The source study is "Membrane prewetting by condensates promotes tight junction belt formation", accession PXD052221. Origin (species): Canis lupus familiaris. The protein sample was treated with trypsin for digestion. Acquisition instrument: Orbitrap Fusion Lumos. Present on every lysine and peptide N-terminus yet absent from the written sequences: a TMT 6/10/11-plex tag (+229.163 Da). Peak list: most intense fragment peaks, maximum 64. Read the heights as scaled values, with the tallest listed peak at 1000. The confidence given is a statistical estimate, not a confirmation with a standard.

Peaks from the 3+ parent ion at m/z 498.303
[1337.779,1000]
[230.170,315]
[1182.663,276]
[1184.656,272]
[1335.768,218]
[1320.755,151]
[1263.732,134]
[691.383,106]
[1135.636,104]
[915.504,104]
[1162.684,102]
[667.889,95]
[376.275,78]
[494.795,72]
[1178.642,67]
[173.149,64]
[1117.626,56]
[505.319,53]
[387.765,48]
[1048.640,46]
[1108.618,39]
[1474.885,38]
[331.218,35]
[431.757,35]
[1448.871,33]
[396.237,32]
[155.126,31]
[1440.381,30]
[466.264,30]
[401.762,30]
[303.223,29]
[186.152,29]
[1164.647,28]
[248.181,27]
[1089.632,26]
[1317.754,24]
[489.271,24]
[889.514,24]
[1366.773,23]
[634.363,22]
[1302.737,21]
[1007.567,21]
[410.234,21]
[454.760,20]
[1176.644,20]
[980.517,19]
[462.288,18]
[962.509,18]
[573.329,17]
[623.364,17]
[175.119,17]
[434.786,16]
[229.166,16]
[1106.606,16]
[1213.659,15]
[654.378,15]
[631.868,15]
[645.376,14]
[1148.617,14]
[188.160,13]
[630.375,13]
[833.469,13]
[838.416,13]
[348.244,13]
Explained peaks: 230.170 (tag ion) | 303.223 (a1) | 331.218 (b1) | 376.275 (y1) | 401.762 (b3²⁺) | 494.795 (b5²⁺) | 505.319 (y2) | 573.329 (y6-NH3²⁺) | 634.363 (y3) | 691.383 (y4) | 1048.640 (y5) | 1089.632 (a6) | 1117.626 (b6) | 1162.684 (y6)
Proposed peptide: TNKGEEK, probability 0.90
Modifications: only the fixed ones
Molecular formula: C56[13C]12H116N13[15N]3O20
Theoretical neutral mass: 1491.8865 Da
Matched intensity: 23%
Backbone bonds with an ion: 6 of 6
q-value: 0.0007
Taxon: Canis lupus
Neutral mass: 1491.887 Da